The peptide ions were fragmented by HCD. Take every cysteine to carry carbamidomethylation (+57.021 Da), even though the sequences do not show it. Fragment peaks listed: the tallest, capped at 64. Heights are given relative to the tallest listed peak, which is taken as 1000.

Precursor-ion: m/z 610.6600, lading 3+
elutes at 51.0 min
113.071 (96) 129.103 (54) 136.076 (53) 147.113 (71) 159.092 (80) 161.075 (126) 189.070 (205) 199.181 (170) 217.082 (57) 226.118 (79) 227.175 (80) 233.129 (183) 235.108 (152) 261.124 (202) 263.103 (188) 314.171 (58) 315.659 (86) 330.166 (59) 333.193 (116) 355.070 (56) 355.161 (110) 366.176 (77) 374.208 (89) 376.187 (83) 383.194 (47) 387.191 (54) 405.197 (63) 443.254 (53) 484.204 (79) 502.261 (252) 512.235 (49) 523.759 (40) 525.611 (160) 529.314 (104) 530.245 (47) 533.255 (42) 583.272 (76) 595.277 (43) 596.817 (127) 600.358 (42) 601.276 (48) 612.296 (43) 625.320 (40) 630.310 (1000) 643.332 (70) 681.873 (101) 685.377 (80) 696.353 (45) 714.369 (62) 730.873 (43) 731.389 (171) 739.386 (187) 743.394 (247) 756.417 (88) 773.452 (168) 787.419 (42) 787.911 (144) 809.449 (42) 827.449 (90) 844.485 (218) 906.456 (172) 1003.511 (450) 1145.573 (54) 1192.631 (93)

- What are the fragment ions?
  147.113 [y1]; 405.197 [y3]; 533.255 [y4]; 630.310 [y5]; 315.659 [y5^2+]; 743.394 [y6]; 906.456 [y7]; 1003.511 [y8]; 502.261 [y8^2+]; 227.175 [b2]; 443.254 [b4]; 685.377 [b6]; 756.417 [b7]; 827.449 [b8]; 129.103 [y1-H2O]; 387.191 [y3-H2O]; 612.296 [y5-H2O]; 809.449 [b8-H2O]; 199.181 [a2]; 217.082 [internal-SE]; 226.118 [internal-PQ]; 233.129 [internal-PY-CO]; 261.124 [internal-PY]; 314.171 [internal-LEA]; 330.166 [internal-LSE]; 355.161 [internal-PQE]; 374.208 [internal-PYL]; 484.204 [internal-PQEE]; 136.076 [Imm-Y]

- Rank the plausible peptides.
  1) LLSELEAAPYLPQEEK, firm

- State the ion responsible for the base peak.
  The peak at m/z 630.310 is the ion y5, which here means the last 5 residues (PQEEK), charge 1+.

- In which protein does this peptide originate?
  General transcription factor 3C polypeptide 2 (GTF3C2, Q8WUA4), residues 339 to 354.